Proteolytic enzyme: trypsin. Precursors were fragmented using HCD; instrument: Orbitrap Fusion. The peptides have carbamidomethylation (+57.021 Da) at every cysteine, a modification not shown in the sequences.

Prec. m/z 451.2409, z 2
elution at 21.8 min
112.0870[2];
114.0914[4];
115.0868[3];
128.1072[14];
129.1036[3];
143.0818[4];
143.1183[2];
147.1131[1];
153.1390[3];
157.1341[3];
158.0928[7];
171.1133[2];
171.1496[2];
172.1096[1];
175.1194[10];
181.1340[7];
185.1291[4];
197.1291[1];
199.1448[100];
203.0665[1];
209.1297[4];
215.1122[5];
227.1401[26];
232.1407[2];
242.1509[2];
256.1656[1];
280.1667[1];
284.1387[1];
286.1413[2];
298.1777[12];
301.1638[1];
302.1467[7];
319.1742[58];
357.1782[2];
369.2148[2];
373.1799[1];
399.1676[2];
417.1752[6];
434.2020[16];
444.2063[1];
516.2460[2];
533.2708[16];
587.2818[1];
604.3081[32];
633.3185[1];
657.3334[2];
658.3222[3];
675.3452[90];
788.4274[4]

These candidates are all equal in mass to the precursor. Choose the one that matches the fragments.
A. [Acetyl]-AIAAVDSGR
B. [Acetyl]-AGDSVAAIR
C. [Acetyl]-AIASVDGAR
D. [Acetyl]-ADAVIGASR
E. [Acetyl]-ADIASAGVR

The answer is A, [Acetyl]-AIAAVDSGR.

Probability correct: 85%
Peak annotations:
112.0870 R-NH3 immonium
115.0868 internal-AA-CO
143.0818 internal-AA
143.1183 internal-AV-CO
157.1341 internal-IA-CO
158.0928 y(1)-NH3
171.1133 internal-AV
175.1194 y(1)
185.1291 internal-IA
199.1448 a(2)
203.0665 internal-DS
209.1297 b(2)-H2O
215.1122 y(2)-NH3
227.1401 b(2)
232.1407 y(2)
242.1509 internal-AAV
256.1656 internal-IAA
280.1667 b(3)-H2O
286.1413 internal-AVD
298.1777 b(3)
301.1638 y(3)-H2O
302.1467 y(3)-NH3
319.1742 y(3)
357.1782 internal-AAVD
369.2148 b(4)
417.1752 y(4)-NH3
434.2020 y(4)
516.2460 y(5)-NH3
533.2708 y(5)
587.2818 y(6)-NH3
604.3081 y(6)
657.3334 y(7)-H2O
658.3222 y(7)-NH3
675.3452 y(7)
788.4274 y(8)